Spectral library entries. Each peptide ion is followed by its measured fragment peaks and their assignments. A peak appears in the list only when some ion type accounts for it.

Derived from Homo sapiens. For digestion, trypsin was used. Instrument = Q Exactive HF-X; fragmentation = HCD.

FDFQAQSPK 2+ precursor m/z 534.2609
84.045 / 0.04 immonium Q-NH3
84.081 / 0.06 immonium K-NH3
101.071 / 0.05 immonium Q
120.081 / 1.00 immonium F
129.102 / 0.14 y(1)-H2O
130.086 / 0.03 y(1)-NH3
147.113 / 0.05 y(1)
157.096 / 0.01 internal SP-CO
167.081 / 0.01 internal SP-H2O
185.091 / 0.04 internal SP
226.154 / 0.02 y(2)-H2O
235.107 / 0.14 a(2)
244.165 / 0.09 y(2)
263.102 / 0.15 b(2)
276.133 / 0.05 internal FQ
331.197 / 0.09 y(3)
394.698 / 0.02 y(7)-NH3++
403.212 / 0.01 y(7)++
442.228 / 0.01 y(4)-NH3
459.254 / 0.03 y(4)
513.271 / 0.02 y(5)-NH3
530.295 / 0.16 y(5)
641.328 / 0.04 y(6)-NH3
658.352 / 0.08 y(6)
805.418 / 0.11 y(7)
920.442 / 0.08 y(8)
Confidence: firm, 99%